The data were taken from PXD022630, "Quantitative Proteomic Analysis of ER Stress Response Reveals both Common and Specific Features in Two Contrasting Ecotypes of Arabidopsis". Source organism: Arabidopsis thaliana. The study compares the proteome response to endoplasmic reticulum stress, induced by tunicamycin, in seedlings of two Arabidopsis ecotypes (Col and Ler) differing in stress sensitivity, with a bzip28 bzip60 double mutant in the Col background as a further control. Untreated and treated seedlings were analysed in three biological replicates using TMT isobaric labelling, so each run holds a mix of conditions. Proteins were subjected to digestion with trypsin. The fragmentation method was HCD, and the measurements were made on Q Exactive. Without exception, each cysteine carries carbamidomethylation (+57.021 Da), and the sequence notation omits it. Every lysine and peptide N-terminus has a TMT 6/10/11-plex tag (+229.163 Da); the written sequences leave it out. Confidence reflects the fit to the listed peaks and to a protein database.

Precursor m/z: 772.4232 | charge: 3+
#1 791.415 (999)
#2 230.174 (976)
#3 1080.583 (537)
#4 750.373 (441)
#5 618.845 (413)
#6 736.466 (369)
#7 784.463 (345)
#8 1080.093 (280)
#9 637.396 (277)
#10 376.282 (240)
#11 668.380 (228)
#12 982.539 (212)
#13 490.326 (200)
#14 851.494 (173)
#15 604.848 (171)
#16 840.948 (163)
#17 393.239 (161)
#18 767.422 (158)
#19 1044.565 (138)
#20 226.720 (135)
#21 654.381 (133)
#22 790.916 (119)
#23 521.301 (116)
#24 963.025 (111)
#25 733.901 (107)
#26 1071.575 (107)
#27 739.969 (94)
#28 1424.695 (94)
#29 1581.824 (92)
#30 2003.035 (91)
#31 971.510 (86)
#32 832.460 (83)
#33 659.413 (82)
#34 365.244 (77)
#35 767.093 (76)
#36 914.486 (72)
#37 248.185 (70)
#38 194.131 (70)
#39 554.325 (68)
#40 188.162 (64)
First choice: YQNDKEVM[Oxidation]D[Dehydrated]VFNK
Est. probability: 80%
Not ruled out: YQNDKE[Dehydrated]VM[Oxidation]DVFNK, probability 5%
Same sequence; the site is what is uncertain.
Measured neutral mass: 2314.248 Da
Labelled peaks for the first candidate:
y1	376.282
y2	490.326
y3	637.396
y4	736.466
b1	393.239
b2	521.301
b4	750.373
b5^2+	554.325
b6^2+	618.845
b7^2+	668.380
y10-NH3^2+	832.460
a1	365.244
tag ion	230.174